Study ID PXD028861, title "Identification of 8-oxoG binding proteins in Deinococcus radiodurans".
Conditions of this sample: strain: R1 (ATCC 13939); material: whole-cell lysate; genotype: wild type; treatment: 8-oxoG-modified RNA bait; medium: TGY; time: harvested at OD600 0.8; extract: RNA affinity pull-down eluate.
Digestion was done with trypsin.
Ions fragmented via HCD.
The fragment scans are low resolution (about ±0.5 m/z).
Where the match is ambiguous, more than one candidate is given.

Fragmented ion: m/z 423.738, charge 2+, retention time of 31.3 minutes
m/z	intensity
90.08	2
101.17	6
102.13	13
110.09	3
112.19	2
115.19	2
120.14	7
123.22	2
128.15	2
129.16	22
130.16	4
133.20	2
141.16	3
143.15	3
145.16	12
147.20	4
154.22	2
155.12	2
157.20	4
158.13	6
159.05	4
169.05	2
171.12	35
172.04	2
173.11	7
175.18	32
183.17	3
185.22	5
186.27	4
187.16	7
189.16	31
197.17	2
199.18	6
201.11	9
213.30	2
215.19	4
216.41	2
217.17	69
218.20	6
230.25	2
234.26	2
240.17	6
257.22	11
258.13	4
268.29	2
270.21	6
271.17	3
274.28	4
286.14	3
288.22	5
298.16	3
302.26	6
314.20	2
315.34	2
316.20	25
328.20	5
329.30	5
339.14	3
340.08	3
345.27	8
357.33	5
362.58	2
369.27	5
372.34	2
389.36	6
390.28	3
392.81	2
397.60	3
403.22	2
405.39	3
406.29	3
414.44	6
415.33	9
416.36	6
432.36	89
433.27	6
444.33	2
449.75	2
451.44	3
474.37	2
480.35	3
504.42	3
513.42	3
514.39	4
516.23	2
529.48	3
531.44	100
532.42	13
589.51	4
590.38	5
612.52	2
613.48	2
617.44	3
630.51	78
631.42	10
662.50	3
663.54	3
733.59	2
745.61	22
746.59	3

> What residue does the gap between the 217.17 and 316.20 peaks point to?
Gap: 99.03 | Match: valine (V) | Residue mass: 99.07

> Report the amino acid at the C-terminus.
Arginine [R].

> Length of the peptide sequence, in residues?
It contains 8 residues.

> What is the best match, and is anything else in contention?
TDVVSAVR
Assignment confidence: very strong, 99%

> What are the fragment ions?
* 157.20 = y1-H2O
* 158.13 = y1-NH3
* 175.18 = y1
* 189.16 = a2
* 199.18 = b2-H2O
* 217.17 = b2
* 257.22 = y2-NH3 or y5-H2O++
* 274.28 = y2
* 288.22 = a3
* 316.20 = b3
* 345.27 = y3
* 432.36 = y4
* 433.27 = y4 isotope
* 513.42 = y5-H2O
* 514.39 = y5-NH3
* 531.44 = y5
* 532.42 = y5 isotope
* 612.52 = y6-H2O
* 630.51 = y6
* 631.42 = y6 isotope
* 745.61 = y7
* 746.59 = y7 isotope

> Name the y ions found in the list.
y1, y2, y3, y4, y5, y6 and y7.

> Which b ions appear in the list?
b2 and b3.

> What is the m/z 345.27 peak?
The ion y3 gives the peak at m/z 345.27; it corresponds to the last 3 residues (AVR), charge 1+.

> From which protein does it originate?
peptidylprolyl isomerase (DR_0071, Q9RY79), residues 315 to 322.